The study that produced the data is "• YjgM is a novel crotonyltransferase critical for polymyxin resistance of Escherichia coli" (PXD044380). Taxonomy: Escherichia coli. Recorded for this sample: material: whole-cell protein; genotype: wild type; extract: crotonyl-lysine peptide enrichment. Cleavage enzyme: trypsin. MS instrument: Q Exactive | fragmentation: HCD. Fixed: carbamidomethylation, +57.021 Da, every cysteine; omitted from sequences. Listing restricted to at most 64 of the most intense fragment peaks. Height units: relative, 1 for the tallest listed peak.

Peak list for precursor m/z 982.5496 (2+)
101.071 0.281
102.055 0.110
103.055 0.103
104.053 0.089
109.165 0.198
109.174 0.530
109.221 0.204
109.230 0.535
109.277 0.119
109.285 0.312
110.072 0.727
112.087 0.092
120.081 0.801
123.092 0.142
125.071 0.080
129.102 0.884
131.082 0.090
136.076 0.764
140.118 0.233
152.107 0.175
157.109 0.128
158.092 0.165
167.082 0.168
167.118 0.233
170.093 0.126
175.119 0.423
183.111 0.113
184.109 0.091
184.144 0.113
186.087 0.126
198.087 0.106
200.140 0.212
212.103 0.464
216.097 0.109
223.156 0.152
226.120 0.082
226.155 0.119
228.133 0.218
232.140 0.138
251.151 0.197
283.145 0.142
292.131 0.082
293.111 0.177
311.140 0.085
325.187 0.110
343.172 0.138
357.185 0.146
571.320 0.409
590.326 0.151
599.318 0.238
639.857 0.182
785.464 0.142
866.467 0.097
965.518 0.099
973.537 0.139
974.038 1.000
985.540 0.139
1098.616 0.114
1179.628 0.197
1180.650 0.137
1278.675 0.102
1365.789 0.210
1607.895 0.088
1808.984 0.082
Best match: RAELEAK(+68.03)LAEVLAAANAR
Chance of being right: 0.90
Other contenders: none in contention
Chemical formula: C85H146N26O27
Monoisotopic mass: 1963.0851 Da
Cleavages seen: 7 of 17
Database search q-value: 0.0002
Taxon: Escherichia coli
Labelled peaks:
101.071 0.281 [unknown]
102.055 0.110 [imm. E]
103.055 0.103 [unknown]
104.053 0.089 [unknown]
109.165 0.198 [unknown]
109.174 0.530 [unknown]
109.221 0.204 [unknown]
109.230 0.535 [unknown]
109.277 0.119 [unknown]
109.285 0.312 [unknown]
110.072 0.727 [unknown]
112.087 0.092 [imm. R-NH3]
120.081 0.801 [unknown]
123.092 0.142 [unknown]
125.071 0.080 [unknown]
129.102 0.884 [unknown]
131.082 0.090 [unknown]
136.076 0.764 [unknown]
140.118 0.233 [unknown]
152.107 0.175 [unknown]
157.109 0.128 [y1-H2O]
158.092 0.165 [y1-NH3]
167.082 0.168 [unknown]
167.118 0.233 [unknown]
170.093 0.126 [unknown]
175.119 0.423 [y1]
183.111 0.113 [unknown]
184.109 0.091 [unknown]
184.144 0.113 [unknown]
186.087 0.126 [unknown]
198.087 0.106 [unknown]
200.140 0.212 [unknown]
212.103 0.464 [unknown]
216.097 0.109 [unknown]
223.156 0.152 [unknown]
226.120 0.082 [unknown]
226.155 0.119 [unknown]
228.133 0.218 [unknown]
232.140 0.138 [unknown]
251.151 0.197 [unknown]
283.145 0.142 [unknown]
292.131 0.082 [unknown]
293.111 0.177 [unknown]
311.140 0.085 [unknown]
325.187 0.110 [unknown]
343.172 0.138 [y3-NH3]
357.185 0.146 [b3]
571.320 0.409 [a5]
590.326 0.151 [b10^2]
599.318 0.238 [b5]
639.857 0.182 [b11^2]
785.464 0.142 [y8]
866.467 0.097 [b7]
965.518 0.099 [unknown]
973.537 0.139 [precursor-H2O^2]
974.038 1.000 [precursor-NH3^2]
985.540 0.139 [y10]
1098.616 0.114 [y11]
1179.628 0.197 [b10]
1180.650 0.137 [unknown]
1278.675 0.102 [unknown]
1365.789 0.210 [y13]
1607.895 0.088 [y15]
1808.984 0.082 [unknown]